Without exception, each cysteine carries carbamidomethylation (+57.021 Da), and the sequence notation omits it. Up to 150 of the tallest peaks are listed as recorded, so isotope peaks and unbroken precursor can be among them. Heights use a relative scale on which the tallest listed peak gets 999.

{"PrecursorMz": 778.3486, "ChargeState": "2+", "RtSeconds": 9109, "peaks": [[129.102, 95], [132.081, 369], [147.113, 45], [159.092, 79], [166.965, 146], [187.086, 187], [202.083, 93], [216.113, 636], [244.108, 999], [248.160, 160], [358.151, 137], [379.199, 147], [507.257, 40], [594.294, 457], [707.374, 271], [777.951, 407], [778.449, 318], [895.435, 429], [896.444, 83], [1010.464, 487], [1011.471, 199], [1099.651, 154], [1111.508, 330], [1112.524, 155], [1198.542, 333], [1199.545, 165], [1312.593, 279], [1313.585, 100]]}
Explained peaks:
147.113,y1 +K
248.160,y2 +T
379.199,y3 +M
507.257,y4 +Q
594.294,y5 +S
707.374,y6 +L
895.435,y8 +GM
1010.464,y9 +D
1111.508,y10 +T
1198.542,y11 +S
1312.593,y12 +N
244.108,b2 +GW
358.151,b3 +N
129.102,y1-18
216.113,a2
202.083,int NS
159.092,Imm-W
896.444,y8 iso1
1011.471,y9 iso1
1199.545,y11 iso1
1313.585,y12 iso1
Sequence: GWNSTDGMLSQMTK
Probability: 0.99
Modifications: none | Formula: C64H102N18O23S2 | Monoisotopic mass: 1554.6807 Da | Mass error: +1.3 ppm | Bonds covered: 11 of 13 | From protein: Imelysin-like domain-containing protein (PP_0909, Q88PE1) | Position in protein: 182-195 | Organism: Pseudomonas putida | Neutral mass: 1554.683 Da

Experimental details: Organism(s): Pseudomonas putida KT2440. Conditions of this sample: strain: PaW85 (KT2440 isogenic); material: whole cells; genotype: rluA deletion; medium: M9 glucose + casamino acids; time: mid-log phase. The proteins underwent trypsin digestion. Instrument used: LTQ Orbitrap XL.